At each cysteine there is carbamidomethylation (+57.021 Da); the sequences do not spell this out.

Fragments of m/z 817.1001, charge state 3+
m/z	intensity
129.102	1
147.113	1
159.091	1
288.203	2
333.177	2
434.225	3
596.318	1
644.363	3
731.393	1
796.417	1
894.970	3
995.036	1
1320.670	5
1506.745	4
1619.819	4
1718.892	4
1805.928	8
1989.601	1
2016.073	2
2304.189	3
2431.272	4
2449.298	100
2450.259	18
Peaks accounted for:
y1	147.113
y3	333.177
y4	434.225
y6	644.363
y7	731.393
b11^2+	596.318
b12	1320.670
b13	1506.745
b14	1619.819
b15	1718.892
b16	1805.928
b18	2016.073
y1-H2O	129.102
precursor	2449.298
imm(W)	159.091
Top candidate: RARPQPTPASEEWLVSPITGEK - 0.90
Formula: C108H173N31O34; Error: +1.0 ppm; Intensity explained: 81%; Bond coverage: 9 of 21; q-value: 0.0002; Observed mass: 2448.278 Da

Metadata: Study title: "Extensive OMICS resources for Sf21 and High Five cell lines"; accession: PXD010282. Species listed for the study: Spodoptera frugiperda and Trichoplusia ni. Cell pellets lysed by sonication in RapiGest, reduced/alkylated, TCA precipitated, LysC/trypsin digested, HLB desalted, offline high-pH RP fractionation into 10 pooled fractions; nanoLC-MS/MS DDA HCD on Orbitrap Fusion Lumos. Sample conditions: strain: High Five; material: cells; extract: tryptic peptides, high pH reversed-phase prefractionated; method: MaxQuant Andromeda peak list, HCD FTMS. Enzyme: trypsin. The peak lists were processed by MaxQuant, which moves fragments of known charge to their 1+ m/z.